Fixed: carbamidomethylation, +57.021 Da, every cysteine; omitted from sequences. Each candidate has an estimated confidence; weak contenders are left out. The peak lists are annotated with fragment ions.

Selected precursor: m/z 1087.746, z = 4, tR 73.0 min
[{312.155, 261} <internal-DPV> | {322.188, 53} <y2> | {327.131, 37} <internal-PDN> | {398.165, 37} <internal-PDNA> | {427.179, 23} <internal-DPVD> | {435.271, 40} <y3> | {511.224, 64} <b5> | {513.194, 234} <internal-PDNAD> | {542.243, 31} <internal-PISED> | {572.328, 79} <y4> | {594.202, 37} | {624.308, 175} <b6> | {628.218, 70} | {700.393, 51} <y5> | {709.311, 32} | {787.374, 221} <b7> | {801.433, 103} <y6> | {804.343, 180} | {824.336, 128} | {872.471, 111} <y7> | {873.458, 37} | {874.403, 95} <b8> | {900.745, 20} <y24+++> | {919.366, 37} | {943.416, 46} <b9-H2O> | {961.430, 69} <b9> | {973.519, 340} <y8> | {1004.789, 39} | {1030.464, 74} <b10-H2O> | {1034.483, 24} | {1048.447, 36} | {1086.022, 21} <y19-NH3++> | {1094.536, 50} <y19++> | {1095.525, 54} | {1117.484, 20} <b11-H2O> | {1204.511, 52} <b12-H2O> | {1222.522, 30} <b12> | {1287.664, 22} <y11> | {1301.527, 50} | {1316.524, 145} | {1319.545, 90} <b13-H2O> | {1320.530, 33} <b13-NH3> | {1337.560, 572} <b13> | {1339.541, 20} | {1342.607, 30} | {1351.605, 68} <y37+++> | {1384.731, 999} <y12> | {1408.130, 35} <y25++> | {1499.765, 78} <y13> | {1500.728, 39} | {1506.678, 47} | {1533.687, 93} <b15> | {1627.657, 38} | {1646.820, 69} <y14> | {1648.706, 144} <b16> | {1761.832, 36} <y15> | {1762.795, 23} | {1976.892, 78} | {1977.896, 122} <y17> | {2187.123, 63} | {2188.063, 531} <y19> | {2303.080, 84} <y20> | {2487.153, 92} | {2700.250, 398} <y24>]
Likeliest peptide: SAHSQLYSSSSSDPVDPDNADPISEDFDPSNITATQHLFR (confidence 99%)
Formula: C185H275N51O71
Theoretical neutral mass: 4346.9476 Da
Intensity explained: 81%
Bond coverage: 25 of 39
Source protein: CipC-like antibiotic response protein (SMACR_04397, A0A8S8ZT46)
Protein positions: 11-50
Organism: Sordaria macrospora
Precursor neutral mass: 4346.955 Da
Order not shown by the fragments: S1-H3, S4-Q5, P14-V15, P17-A20, P22-I23, S24-E25, S30-I32, F39-R40

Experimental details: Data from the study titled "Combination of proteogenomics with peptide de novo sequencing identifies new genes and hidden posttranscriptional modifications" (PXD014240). This one is from Sordaria macrospora. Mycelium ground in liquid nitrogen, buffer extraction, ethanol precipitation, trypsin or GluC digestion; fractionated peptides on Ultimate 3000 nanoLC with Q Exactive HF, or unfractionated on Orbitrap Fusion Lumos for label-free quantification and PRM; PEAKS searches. Recorded for this sample: strain: R19027 (wild type); genotype: wild type; genome: PRJNA391581; material: mycelium; time: 7 days; medium: BMM liquid medium; method: trypsin digestion, pH 8. Digestion: trypsin.